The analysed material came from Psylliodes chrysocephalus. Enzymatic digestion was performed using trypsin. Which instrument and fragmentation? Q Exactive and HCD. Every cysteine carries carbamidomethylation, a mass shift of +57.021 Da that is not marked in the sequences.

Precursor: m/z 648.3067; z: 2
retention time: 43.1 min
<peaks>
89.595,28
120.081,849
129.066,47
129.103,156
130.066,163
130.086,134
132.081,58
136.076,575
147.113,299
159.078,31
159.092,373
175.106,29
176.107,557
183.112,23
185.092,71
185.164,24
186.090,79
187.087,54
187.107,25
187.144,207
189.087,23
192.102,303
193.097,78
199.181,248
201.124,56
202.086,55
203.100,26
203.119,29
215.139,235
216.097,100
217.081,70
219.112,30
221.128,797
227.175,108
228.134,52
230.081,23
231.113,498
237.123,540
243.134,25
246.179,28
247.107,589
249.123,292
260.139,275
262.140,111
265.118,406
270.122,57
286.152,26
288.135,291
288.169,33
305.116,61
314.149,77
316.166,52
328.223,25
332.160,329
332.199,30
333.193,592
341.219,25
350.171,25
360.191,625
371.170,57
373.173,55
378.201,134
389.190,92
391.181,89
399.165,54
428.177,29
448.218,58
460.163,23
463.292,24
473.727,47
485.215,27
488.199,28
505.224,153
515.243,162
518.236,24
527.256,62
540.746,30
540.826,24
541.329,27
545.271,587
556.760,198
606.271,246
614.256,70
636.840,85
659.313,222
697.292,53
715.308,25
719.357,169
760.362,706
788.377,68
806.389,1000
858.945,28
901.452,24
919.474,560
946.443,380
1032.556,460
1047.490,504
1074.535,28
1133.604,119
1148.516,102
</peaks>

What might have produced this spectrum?
- FTTWTNPDWK: 0.99

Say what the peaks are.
[(120.081, "Imm-F"), (129.103, "y1-H2O"), (130.086, "y1-NH3"), (147.113, "y1"), (159.092, "Imm-W"), (221.128, "a2"), (231.113, "b2-H2O"), (249.123, "b2"), (316.166, "y2-NH3"), (332.160, "b3-H2O"), (333.193, "y2"), (350.171, "b3"), (399.165, "int. PDW"), (428.177, "int. TNPD"), (448.218, "y3"), (473.727, "y7(2+)"), (515.243, "y8-H2O(2+)"), (518.236, "b4-H2O"), (527.256, "y4-H2O"), (545.271, "y4"), (659.313, "y5"), (760.362, "y6"), (946.443, "y7"), (1047.490, "y8")]
Another precursor seems to contribute: YTLISLTNEDK (2+), giving y2 262.140, b2 265.118, b3 378.201, y3 391.181, y4 505.224, y5 606.271, y6 719.357, y7 806.389, y8 919.474, y9 1032.556, y10 1133.604